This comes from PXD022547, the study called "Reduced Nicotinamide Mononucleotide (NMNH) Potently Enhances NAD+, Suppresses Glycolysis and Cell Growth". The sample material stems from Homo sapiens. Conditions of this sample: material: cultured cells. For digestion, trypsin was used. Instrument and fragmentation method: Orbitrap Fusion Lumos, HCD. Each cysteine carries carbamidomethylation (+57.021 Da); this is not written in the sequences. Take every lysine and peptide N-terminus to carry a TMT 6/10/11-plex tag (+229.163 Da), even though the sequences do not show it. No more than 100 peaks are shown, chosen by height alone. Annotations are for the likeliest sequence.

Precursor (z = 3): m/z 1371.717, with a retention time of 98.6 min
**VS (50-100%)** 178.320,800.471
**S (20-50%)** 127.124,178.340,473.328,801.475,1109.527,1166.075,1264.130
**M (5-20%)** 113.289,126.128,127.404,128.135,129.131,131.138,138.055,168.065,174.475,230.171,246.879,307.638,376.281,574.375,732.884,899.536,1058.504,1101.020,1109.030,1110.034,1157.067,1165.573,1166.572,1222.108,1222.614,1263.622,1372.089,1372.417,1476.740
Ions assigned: y2 +PK 473.328, y3 +T 574.375, y5 +PE 800.471, y6 +V 899.536, b9++ 732.884, b15++ 1058.504, b16++ +T 1109.030, b17++ +L 1165.573, b18++ +L 1222.108, b17-NH3++ 1157.067, b19-H2O++ 1263.622, b19-NH3++ 1264.130, whole tag 230.171, reporter ion 126.128, reporter ion 127.124, reporter ion 128.135, reporter ion 129.131, reporter ion 131.138, y5 M+1 801.475, b16++ M+1 1109.527, b16++ M+2 1110.034, b17++ M+1 1166.075, b17++ M+2 1166.572, b18++ M+1 1222.614
Best match: FQAEASEKDSSSMMQTLLTVTQNVEVPETPK
Confidence in the match: good, 90%
Mods: only the fixed ones
Chemical formula: C169[13C]12H297N40[15N]3O60S2
Theoretical neutral mass: 4112.1266 Da
Share of listed intensity explained: 65%
Bond coverage: 9 of 30
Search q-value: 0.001
Protein match: Melanoma-associated antigen D2 (MAGED2, Q9UNF1)
Protein positions: 14-44
Species: Homo sapiens
Measured neutral mass: 4112.129 Da